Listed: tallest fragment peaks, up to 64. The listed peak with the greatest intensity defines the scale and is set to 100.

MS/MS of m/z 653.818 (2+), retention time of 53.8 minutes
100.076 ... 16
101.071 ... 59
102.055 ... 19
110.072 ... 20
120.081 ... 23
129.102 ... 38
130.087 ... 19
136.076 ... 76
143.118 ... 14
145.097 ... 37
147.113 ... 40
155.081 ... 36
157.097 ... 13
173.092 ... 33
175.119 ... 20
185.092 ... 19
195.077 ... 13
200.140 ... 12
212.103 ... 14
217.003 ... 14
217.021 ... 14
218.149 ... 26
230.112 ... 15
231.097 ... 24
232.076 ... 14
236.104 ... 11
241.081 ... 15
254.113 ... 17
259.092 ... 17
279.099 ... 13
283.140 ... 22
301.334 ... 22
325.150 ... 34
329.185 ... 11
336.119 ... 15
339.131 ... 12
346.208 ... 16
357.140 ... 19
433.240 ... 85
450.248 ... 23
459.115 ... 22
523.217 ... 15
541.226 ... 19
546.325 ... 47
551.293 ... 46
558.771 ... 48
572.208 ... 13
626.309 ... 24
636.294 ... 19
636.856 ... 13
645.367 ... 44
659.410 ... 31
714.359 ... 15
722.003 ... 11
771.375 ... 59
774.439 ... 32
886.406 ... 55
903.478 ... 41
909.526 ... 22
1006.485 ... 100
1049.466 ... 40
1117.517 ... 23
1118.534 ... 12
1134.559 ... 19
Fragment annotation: 147.113: y1+ +K | 218.149: y2+ +A | 346.208: y3+ +Q | 433.240: y4+ +S | 546.325: y5+ +L | 659.410: y6+ +L | 774.439: y7+ +D | 903.478: y8+ +E | 1006.485: y9+ +C | 173.092: b2+ +AT | 129.102: y1-H2O+ | 130.087: y1-NH3+ | 200.140: y2-H2O+ | 329.185: y3-NH3+ | 1117.517: y10-NH3+ | 558.771: y10-H2O++ | 155.081: b2-H2O+ | 283.140: b3-H2O+ | 145.097: a2+ | 101.071: imm(Q) | 102.055: imm(E)
Best hit: ATQCEDLLSQAK
Estimated confidence: 0.99
Elemental formula: C53H91N15O21S
Explained intensity: 45%
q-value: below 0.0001
Protein: Arf-GAP with SH3 domain, ANK repeat and PH domain-containing protein 1 (Asap1, Q9QWY8)
Residues: 697-708
Neutral mass: 1305.621 Da
Order not shown by the fragments: A1-T2

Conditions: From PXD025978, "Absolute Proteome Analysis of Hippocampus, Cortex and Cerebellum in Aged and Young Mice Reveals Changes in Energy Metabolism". Material from Mus musculus was analysed. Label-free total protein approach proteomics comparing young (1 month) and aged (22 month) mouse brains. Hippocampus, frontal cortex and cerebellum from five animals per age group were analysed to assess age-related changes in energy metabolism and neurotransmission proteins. The sample: strain: C57BL/10J; extract: SDS lysate, MED FASP LysC and trypsin digest. Digestion enzyme: trypsin. The instrument was Q Exactive HF, and the fragmentation method was HCD.